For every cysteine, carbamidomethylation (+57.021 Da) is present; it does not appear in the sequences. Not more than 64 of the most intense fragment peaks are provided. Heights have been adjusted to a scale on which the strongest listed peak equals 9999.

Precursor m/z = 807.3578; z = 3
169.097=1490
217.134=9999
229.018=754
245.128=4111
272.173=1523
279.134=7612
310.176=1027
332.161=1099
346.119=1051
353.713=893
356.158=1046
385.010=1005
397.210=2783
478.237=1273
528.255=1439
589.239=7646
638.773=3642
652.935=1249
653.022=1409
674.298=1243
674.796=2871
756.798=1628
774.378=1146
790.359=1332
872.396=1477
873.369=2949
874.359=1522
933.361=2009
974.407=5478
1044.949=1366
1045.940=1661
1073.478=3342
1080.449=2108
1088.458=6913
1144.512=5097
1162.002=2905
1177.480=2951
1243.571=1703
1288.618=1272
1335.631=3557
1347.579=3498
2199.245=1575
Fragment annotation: 217.13: a2, 245.13: b2, 310.18: y2, 332.16: b3, 346.12: int NCA, 397.21: y3, 528.26: y4, 589.24: b10++, 638.77: b11++, 674.30: b12++, 872.40: y15++, 873.37: y7, 974.41: y8, 1044.95: y18++, 1073.48: y9, 1088.46: y19++, 1144.51: y10, 1162.00: y20++, 1177.48: b10, 1243.57: y11, 1347.58: b12
Top hit: PFSTEDRDNDVAVTNCAMSYK
Confidence in the match: confident
Mods: only the fixed ones
Molecular formula: C100H154N28O38S2
Calculated mass: 2419.0420 Da
Share of listed intensity explained: 65%
Source protein: Tenascin-R (Tnr, Q8BYI9)
Taxon: Mus musculus
Residues the ladder does not order: T4-D6, R7-D10, N15-A17, Y20-K21

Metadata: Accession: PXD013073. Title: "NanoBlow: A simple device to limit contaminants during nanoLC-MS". The sample originates from Mus musculus. Conditions of this sample: material: brain tryptic digest; dose: 100 ng peptide injected. The proteins had been digested by trypsin. MS2 spectra: HCD, acquired on Q Exactive.